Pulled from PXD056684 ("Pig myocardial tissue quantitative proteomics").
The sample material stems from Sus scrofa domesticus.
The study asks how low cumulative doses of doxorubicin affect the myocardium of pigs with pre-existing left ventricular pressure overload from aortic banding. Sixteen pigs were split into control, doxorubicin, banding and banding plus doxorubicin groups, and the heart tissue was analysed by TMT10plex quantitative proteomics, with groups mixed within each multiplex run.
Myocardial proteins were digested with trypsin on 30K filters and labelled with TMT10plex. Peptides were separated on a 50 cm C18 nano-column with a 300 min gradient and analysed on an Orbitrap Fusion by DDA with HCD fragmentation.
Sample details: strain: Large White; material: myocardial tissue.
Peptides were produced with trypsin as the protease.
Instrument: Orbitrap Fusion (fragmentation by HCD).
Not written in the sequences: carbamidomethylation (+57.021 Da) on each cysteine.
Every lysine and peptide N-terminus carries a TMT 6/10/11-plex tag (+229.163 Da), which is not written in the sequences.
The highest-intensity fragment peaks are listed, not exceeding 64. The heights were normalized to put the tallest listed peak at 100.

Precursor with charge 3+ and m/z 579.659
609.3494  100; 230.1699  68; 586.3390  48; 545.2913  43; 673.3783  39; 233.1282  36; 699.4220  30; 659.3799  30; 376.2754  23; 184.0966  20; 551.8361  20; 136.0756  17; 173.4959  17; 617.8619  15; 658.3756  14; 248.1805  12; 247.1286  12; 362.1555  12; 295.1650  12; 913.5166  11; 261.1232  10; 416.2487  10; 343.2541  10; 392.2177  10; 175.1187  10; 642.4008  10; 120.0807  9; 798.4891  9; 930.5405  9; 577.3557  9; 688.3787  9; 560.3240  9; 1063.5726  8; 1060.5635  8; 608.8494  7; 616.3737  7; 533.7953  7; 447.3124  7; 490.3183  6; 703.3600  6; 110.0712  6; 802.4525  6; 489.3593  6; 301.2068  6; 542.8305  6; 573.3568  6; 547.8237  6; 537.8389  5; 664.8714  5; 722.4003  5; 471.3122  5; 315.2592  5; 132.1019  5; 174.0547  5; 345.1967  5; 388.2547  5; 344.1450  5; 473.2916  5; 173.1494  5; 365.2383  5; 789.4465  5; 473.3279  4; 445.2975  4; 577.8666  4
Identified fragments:
* 609.3494 = b6++
* 230.1699 = tag ion
* 545.2913 = b2
* 673.3783 = b7++
* 551.8361 = b5++
* 136.0756 = immonium Y
* 658.3756 = b3
* 295.1650 = y2
* 416.2487 = b1
* 392.2177 = y3
* 688.3787 = internal-SKDQ
* 560.3240 = internal-SKD
* 542.8305 = b5-H2O++
* 664.8714 = b7-NH3++
* 132.1019 = y1
* 388.2547 = a1
ID: WELSKDQPYL
ID confidence: firm, 99%
Other possibilities: none close
Elemental formula: C76[13C]8H127N15[15N]2O22 | Theoretical neutral mass: 1735.9551 Da | Explained intensity: 42% | Bond coverage: 8 of 9 | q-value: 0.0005 | Taxon: Sus scrofa | Measured neutral mass: 1735.955 Da